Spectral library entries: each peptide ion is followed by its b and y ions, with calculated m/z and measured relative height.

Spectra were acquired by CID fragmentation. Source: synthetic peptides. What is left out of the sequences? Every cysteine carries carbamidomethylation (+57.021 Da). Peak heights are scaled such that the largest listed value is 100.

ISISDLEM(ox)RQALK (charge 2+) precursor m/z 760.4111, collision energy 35
peak_mz:1004.556 h:100 ion:y_8
peak_mz:1373.709 h:100 ion:b_12
peak_mz:660.353 h:75 ion:y_11^2+
peak_mz:703.869 h:75 ion:y_12^2+
peak_mz:1260.625 h:75 ion:b_11
peak_mz:502.781 h:50 ion:y_8^2+
peak_mz:516.266 h:50 ion:b_5
peak_mz:595.298 h:50 ion:b_10^2+
peak_mz:630.816 h:50 ion:b_11^2+
peak_mz:891.472 h:50 ion:y_7
peak_mz:603.811 h:25 ion:y_10^2+
peak_mz:615.394 h:25 ion:y_5
peak_mz:1061.530 h:25 ion:b_9
peak_mz:1189.588 h:25 ion:b_10
peak_mz:1206.615 h:25 ion:y_10

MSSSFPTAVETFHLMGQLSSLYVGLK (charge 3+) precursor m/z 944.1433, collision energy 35
peak_mz:1146.109 h:100 ion:y_21^2+
peak_mz:1219.643 h:12 ion:y_22^2+
peak_mz:1306.675 h:11 ion:y_24^2+
peak_mz:1011.540 h:6 ion:y_18^2+
peak_mz:1263.159 h:6 ion:y_23^2+
peak_mz:1350.191 h:6 ion:y_25^2+
peak_mz:866.498 h:5 ion:y_8
peak_mz:779.466 h:4 ion:y_7
peak_mz:926.424 h:4 ion:b_17^2+
peak_mz:962.006 h:4 ion:y_17^2+
peak_mz:540.212 h:3 ion:b_5
peak_mz:1097.583 h:3 ion:y_20^2+
peak_mz:1138.509 h:3 ion:b_11
peak_mz:897.485 h:2 ion:y_16^2+
peak_mz:908.418 h:2 ion:b_9
peak_mz:1026.482 h:2 ion:b_19^2+
peak_mz:1164.662 h:2 ion:y_11
peak_mz:1295.703 h:2 ion:y_12
peak_mz:809.350 h:1 ion:b_8
peak_mz:979.582 h:1 ion:y_9

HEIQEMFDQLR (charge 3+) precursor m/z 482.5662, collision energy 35
peak_mz:678.357 h:100 ion:y_5
peak_mz:637.294 h:87 ion:b_5
peak_mz:531.289 h:60 ion:y_4
peak_mz:384.671 h:47 ion:b_6^2+
peak_mz:458.205 h:47 ion:b_7^2+
peak_mz:768.334 h:47 ion:b_6
peak_mz:339.682 h:40 ion:y_5^2+
peak_mz:405.202 h:20 ion:y_6^2+
peak_mz:636.290 h:20 ion:b_10^2+
peak_mz:319.151 h:13 ion:b_5^2+
peak_mz:416.262 h:13 ion:y_3
peak_mz:508.251 h:13 ion:b_4
peak_mz:254.629 h:7 ion:b_4^2+
peak_mz:288.203 h:7 ion:y_2
peak_mz:515.719 h:7 ion:b_8^2+
peak_mz:579.748 h:7 ion:b_9^2+

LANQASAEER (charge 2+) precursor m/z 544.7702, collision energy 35
peak_mz:591.273 h:100 ion:y_5
peak_mz:662.310 h:90 ion:y_6
peak_mz:452.710 h:88 ion:y_8^2+
peak_mz:498.267 h:37 ion:b_5
peak_mz:504.241 h:26 ion:y_4
peak_mz:904.412 h:26 ion:y_8
peak_mz:427.230 h:23 ion:b_4
peak_mz:790.369 h:20 ion:y_7
peak_mz:433.204 h:16 ion:y_3
peak_mz:304.162 h:14 ion:y_2
peak_mz:488.228 h:9 ion:y_9^2+
peak_mz:299.171 h:7 ion:b_3
peak_mz:185.128 h:6 ion:b_2
peak_mz:585.299 h:5 ion:b_6
peak_mz:175.119 h:4 ion:y_1
peak_mz:785.379 h:4 ion:b_8
peak_mz:914.421 h:4 ion:b_9
peak_mz:975.449 h:4 ion:y_9
peak_mz:656.336 h:3 ion:b_7
peak_mz:395.688 h:2 ion:y_7^2+
peak_mz:296.140 h:1 ion:y_5^2+